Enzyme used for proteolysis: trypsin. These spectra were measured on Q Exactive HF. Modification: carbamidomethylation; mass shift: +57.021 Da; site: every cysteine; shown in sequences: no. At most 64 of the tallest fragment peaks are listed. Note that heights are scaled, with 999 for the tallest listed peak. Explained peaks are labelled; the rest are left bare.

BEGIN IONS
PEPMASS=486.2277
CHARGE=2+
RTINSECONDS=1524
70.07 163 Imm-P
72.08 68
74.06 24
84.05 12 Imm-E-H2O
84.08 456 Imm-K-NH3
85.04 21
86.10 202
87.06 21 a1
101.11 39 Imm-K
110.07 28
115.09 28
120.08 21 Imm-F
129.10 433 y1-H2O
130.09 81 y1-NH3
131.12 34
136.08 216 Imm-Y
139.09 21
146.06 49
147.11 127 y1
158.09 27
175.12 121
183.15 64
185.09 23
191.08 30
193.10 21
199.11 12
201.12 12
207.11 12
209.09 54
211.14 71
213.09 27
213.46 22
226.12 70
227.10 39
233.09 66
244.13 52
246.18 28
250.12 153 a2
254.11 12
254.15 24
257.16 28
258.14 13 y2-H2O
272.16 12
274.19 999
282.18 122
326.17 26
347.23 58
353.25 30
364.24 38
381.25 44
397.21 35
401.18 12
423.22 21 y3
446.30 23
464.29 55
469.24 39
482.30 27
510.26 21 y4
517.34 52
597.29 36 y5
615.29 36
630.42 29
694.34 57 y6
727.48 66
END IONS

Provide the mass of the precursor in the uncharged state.
970.441 Da, which is the difference m/z − 1.00728 multiplied by 2.

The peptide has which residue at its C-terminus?
K, lysine.

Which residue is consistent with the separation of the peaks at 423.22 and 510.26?
Taking the difference yields 87.04, in agreement with serine (S), residue mass 87.03.

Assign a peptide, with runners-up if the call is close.
  NYPSSFEK 99%